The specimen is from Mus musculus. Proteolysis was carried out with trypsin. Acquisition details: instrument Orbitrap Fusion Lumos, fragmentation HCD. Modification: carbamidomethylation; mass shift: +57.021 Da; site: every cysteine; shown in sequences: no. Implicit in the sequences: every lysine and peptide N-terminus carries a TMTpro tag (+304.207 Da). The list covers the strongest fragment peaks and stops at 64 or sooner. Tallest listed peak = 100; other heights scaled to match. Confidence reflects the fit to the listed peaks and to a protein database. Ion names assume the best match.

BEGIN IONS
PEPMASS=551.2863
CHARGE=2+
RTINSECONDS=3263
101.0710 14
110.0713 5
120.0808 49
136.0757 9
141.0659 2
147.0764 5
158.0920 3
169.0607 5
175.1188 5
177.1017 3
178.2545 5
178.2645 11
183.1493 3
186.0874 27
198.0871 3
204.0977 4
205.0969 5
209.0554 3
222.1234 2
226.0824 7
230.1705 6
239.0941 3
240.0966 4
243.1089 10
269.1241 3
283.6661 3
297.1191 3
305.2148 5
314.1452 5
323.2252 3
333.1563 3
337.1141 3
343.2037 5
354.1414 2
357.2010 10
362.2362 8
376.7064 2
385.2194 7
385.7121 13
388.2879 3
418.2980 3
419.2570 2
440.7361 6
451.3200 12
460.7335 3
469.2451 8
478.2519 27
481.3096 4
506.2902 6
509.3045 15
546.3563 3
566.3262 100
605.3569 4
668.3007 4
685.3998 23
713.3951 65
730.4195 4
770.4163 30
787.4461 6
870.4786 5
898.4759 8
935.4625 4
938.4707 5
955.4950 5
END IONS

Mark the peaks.
147.0764 = y2+ +AG | 204.0977 = y3+ +G | 362.2362 = b1+ +G | 509.3045 = b2+ +F | 566.3262 = b3+ +G | 713.3951 = b4+ +F | 770.4163 = b5+ +G | 898.4759 = b6+ +Q | 955.4950 = b7+ +G | 186.0874 = y3-H2O+ | 314.1452 = y4-H2O+ | 938.4707 = b7-NH3+ | 481.3096 = a2+ | 685.3998 = a4+ | 870.4786 = a6+ | 177.1017 = internal-FG-CO | 205.0969 = internal-FG | 243.1089 = internal-GQG | 333.1563 = internal-FGQ | 101.0710 = Imm-Q | 120.0808 = Imm-F | 305.2148 = tag ion

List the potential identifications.
GFGFGQGAG (confidence 99%)

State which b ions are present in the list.
b1, b2, b3, b4, b5, b6 and b7.

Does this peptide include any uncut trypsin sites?
None present.

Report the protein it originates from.
Cysteine and glycine-rich protein 1 (Csrp1, P97315), residues 179 to 187.

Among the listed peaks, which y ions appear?
y2 and y3.